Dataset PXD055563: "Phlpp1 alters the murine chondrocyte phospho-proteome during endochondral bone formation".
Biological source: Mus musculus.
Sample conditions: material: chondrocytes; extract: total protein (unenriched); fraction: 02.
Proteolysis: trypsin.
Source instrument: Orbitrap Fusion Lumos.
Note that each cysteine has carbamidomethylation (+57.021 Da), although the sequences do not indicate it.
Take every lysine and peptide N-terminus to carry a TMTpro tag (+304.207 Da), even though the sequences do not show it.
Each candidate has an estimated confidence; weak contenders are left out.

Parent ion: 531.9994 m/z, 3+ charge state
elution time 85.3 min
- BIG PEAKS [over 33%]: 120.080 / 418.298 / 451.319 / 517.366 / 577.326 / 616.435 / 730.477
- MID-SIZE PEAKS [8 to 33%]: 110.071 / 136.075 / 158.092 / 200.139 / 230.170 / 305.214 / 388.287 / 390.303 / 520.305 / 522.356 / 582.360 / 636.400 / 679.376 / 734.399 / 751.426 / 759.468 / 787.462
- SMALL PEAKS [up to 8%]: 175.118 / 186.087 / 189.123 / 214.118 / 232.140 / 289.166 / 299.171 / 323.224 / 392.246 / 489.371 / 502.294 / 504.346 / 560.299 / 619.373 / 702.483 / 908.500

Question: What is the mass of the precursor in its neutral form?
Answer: Taking the proton mass 1.00728 off the m/z and then multiplying by 3 gives 1592.976 Da.

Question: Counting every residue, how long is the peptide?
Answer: A total of 9 residues.

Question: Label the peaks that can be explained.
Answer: y1 at 451.319, y2 at 522.356, y3 at 636.400, y4 at 751.426, b1 at 418.298, b2 at 517.366, b3 at 616.435, b4 at 730.477, y2-H2O at 504.346, y3-NH3 at 619.373, y4-NH3 at 734.399, a1 at 390.303, a2 at 489.371, a4 at 702.483, NA-CO internal at 158.092, NA internal at 186.087, VN internal at 214.118, cleaved tag at 305.214

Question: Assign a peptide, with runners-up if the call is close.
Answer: LVVNIDNAK [99%]